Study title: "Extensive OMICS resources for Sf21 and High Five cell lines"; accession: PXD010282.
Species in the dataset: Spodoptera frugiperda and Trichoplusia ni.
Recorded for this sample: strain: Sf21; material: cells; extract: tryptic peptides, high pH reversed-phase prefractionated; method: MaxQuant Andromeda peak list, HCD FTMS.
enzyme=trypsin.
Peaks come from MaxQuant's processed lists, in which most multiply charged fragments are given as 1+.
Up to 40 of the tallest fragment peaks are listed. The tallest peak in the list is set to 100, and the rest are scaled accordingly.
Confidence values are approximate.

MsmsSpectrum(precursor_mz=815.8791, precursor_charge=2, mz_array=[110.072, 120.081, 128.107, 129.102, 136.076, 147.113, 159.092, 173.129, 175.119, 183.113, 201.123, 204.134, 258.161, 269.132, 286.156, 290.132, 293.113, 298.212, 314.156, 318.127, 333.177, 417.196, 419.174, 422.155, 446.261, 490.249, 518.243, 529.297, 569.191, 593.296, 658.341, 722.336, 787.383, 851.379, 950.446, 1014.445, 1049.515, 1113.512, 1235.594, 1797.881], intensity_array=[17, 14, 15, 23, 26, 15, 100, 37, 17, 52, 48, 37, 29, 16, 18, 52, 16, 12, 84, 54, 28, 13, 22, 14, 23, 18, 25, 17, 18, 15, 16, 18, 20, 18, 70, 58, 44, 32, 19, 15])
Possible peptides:
- VTMWVYEEM(ox)IEGK: 99%
Modifications: oxidation on M9 | Elemental formula: C73H111N15O23S2 | Monoisotopic mass: 1629.7419 Da | Mass error: +1.1 ppm | Backbone bonds with an ion: 10 of 12 | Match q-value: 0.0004 | Residues the ladder does not order: V1-T2, M3-W4
Peak assignments:
y1-H2O	129.102
Y immonium	136.076
y1	147.113
W immonium	159.092
a2	173.129
b2-H2O	183.113
b2	201.123
y2	204.134
int(WV-CO)	258.161
int(WV)	286.156
int(MW-CO)	290.132
int(YE)	293.113
b3-H2O	314.156
int(MW)	318.127
y3	333.177
int(MWV)	417.196
int(TMW)	419.174
int(YEE)	422.155
y4	446.261
a4	490.249
b4	518.243
y5-CH4SO	529.297
int(YEEM(ox))	569.191
y5	593.296
y6-CH4SO	658.341
y6	722.336
y7-CH4SO	787.383
y7	851.379
y8-CH4SO	950.446
y8	1014.445
y9-CH4SO	1049.515
y9	1113.512
y10-CH4SO	1235.594